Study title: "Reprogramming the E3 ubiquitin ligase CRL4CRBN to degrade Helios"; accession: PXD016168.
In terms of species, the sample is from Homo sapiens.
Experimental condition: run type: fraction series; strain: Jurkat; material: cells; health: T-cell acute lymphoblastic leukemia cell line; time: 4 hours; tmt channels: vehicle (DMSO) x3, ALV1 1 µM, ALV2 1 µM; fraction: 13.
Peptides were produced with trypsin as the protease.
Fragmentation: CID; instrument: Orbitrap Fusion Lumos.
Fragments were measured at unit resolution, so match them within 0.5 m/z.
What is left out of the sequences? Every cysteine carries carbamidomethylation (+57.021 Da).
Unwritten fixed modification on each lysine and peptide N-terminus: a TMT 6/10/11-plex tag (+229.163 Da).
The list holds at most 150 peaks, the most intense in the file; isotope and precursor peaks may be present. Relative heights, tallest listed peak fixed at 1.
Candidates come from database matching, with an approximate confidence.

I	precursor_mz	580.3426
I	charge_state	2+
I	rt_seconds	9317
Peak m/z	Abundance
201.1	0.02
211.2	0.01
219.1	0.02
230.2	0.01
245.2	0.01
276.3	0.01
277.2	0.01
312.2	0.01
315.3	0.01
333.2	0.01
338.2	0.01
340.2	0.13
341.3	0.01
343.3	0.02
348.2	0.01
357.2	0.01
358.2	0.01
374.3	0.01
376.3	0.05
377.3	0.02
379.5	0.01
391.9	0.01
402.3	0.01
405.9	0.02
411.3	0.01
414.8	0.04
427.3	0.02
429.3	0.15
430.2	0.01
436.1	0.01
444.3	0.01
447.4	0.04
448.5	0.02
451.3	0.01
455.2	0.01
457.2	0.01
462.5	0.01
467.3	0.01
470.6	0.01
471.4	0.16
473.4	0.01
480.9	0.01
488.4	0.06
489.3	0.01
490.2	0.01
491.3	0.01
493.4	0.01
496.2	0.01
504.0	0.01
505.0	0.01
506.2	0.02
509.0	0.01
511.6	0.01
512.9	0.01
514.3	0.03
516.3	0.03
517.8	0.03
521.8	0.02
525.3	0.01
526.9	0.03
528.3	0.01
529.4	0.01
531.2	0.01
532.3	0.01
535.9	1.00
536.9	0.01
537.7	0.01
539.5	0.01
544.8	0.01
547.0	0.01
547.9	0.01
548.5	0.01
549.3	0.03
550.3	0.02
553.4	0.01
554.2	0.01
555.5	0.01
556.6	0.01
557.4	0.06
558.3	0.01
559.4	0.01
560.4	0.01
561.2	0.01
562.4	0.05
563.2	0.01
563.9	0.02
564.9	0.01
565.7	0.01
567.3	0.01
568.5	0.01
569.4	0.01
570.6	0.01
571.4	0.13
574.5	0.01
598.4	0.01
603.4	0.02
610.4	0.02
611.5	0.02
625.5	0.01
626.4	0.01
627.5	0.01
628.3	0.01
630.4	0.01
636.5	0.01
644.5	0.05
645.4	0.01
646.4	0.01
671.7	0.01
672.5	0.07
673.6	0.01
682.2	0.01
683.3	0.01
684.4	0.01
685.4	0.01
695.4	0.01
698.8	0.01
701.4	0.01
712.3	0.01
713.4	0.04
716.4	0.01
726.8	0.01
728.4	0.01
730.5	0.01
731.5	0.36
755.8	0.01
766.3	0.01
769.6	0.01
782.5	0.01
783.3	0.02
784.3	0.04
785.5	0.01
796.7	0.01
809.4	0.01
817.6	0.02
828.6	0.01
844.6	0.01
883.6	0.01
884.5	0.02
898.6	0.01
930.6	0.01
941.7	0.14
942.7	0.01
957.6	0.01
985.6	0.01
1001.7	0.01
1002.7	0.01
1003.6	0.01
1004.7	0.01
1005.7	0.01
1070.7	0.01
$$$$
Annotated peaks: 429.3 (y4), 516.3 (y5), 557.4 (b3), 644.5 (b4), 731.5 (b5), 941.7 (b7), 201.1 (y2-H2O), 713.4 (b5-H2O), 571.4 (precursor-H2O++), 430.2 (y4 M+1), 558.3 (b3 M+1), 645.4 (b4 M+1), 942.7 (b7 M+1)
Possible sequences:
1. LTISSPLEA	very strong, 99%
Mods: only the fixed ones
Formula: C49[13C]4H91N10[15N]O17
Theoretical neutral mass: 1158.6699 Da
Bonds covered: 4 of 8
Protein's organism: Homo sapiens
Order not shown by the fragments: L1-I3, P6-L7, E8-A9